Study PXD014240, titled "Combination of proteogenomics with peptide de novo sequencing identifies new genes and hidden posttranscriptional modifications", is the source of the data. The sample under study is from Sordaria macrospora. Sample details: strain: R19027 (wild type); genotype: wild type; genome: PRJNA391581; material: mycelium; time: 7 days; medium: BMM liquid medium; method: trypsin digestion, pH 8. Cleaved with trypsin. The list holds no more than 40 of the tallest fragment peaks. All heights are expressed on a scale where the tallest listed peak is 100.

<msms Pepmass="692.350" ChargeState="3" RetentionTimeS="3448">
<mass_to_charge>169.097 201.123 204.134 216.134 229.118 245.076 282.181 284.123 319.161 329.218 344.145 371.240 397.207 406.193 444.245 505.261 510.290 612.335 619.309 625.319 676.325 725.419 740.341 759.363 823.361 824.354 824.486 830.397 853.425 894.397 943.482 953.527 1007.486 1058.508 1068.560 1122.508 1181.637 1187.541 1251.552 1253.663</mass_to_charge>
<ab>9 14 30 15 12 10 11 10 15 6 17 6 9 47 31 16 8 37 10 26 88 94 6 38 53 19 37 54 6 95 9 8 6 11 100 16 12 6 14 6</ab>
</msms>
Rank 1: SKIDPALVEDIAM[+15.9949]GNVSDGK (0.99)
Formula: C87H147N23O33S
Calculated monoisotopic mass: 2074.0252 Da
Cleavages seen: 16 of 19
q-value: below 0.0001
Residues the ladder does not order: S1-K2, P5-A6, G19-K20
Matched peaks: int PA at 169.097; int ID-CO at 201.123; y2 at 204.134; b2 at 216.134; int ID at 229.118; int ED at 245.076; int PAL at 282.181; int DPA at 284.123; y3 at 319.161; b3 at 329.218; int VED at 344.145; int IDPA at 397.207; y4 at 406.193; b4 at 444.245; y5 at 505.261; int PALVE at 510.290; b6 at 612.335; y6 at 619.309; int PALVED at 625.319; y7 at 676.325; b7 at 725.419; y15-NH3²⁺ at 759.363; y8 at 823.361; b8 at 824.486; y9-CH4SO at 830.397; y9 at 894.397; y10-CH4SO at 943.482; b9 at 953.527; y10 at 1007.486; y11-CH4SO at 1058.508; b10 at 1068.560; y11 at 1122.508; b11 at 1181.637; y12 at 1251.552